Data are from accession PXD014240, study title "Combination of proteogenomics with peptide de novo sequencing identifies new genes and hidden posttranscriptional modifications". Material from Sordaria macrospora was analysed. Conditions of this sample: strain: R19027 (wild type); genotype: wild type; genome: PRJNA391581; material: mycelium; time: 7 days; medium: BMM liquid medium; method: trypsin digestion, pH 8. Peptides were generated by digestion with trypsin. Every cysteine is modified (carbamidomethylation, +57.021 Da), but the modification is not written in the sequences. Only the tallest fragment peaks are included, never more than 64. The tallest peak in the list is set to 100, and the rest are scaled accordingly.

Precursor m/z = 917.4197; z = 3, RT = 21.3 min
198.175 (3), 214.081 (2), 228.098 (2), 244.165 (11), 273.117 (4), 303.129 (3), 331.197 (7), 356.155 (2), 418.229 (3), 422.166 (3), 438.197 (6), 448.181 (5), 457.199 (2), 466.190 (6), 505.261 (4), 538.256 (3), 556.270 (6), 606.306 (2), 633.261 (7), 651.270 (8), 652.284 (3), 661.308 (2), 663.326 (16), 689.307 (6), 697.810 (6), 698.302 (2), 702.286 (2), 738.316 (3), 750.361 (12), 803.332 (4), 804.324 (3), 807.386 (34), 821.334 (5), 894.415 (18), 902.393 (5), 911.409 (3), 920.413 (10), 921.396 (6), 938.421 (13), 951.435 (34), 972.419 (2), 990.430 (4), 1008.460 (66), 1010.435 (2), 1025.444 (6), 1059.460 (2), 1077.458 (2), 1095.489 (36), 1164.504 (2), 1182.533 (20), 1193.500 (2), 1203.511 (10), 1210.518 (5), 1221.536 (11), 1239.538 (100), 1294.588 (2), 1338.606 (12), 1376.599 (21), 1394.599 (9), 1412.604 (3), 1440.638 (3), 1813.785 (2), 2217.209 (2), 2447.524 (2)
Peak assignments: 228.10 -> b3-H2O; 244.17 -> y2; 273.12 -> int. GQS; 303.13 -> b4; 331.20 -> y3; 418.23 -> y4; 438.20 -> a5; 448.18 -> b5-H2O; 466.19 -> b5; 505.26 -> y5; 606.31 -> y6; 633.26 -> b7-H2O; 651.27 -> b7; 663.33 -> y7; 738.32 -> b8; 750.36 -> y8; 807.39 -> y9; 821.33 -> b9-H2O; 894.42 -> y10; 911.41 -> p-H2O^3+; 920.41 -> b10-H2O; 921.40 -> b10-NH3; 938.42 -> b10; 951.44 -> y11; 990.43 -> y12-H2O; 1008.46 -> y12; 1025.44 -> b11; 1095.49 -> y13; 1164.50 -> y14-H2O; 1182.53 -> y14; 1193.50 -> b13-NH3; 1210.52 -> b13; 1221.54 -> y15-H2O; 1239.54 -> y15; 1338.61 -> y16; 1394.60 -> b15-H2O; 1412.60 -> b15
Candidate sequences:
1. STGGYGQSTVSGQTTVGSSGGSGSGTSSSPK (0.99)
Elemental formula: C108H176N34O50
Theoretical neutral mass: 2749.2275 Da
Precursor error: +3.6 ppm
Matched intensity: 83%
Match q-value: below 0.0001
Species: Sordaria macrospora
Peptide ends: one end was not made by the enzyme